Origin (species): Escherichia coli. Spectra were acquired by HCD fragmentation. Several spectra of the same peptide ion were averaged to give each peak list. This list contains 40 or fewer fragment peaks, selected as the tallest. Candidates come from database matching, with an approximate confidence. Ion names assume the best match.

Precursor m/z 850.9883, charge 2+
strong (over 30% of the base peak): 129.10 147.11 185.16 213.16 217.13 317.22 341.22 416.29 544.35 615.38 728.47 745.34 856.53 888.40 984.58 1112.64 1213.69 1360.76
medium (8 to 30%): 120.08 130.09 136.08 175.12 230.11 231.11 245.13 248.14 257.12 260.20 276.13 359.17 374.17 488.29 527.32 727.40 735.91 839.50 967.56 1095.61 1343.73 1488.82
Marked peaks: y1 = 147.11, y2 = 260.20, y3 = 317.22, y4 = 416.29, y5 = 544.35, y6 = 615.38, y7 = 728.47, y8 = 856.53, y9 = 984.58, y10 = 1112.64, y11 = 1213.69, y12 = 1360.76, y13 = 1488.82, b2 = 213.16, b3 = 341.22, b4 = 488.29, y1-H2O = 129.10, y1-NH3 = 130.09, y5-NH3 = 527.32, y8-NH3 = 839.50, y9-NH3 = 967.56, y10-NH3 = 1095.61, y12-NH3 = 1343.73, y13-H2O(2+) = 735.91, a2 = 185.16, int. TQ = 230.11, int. QF-CO = 248.14, int. QQ = 257.12, int. QF = 276.13, imm. F = 120.08
Candidate sequences:
1) VLQFTQQQLAQVGIK (99%)
Share of listed intensity explained: 78% | Backbone bonds with an ion: 13 of 14 | Source protein: Glutathione-binding protein GsiB (gsiB, P75797) | Residues: 363-377 | Order not shown by the fragments: V1-L2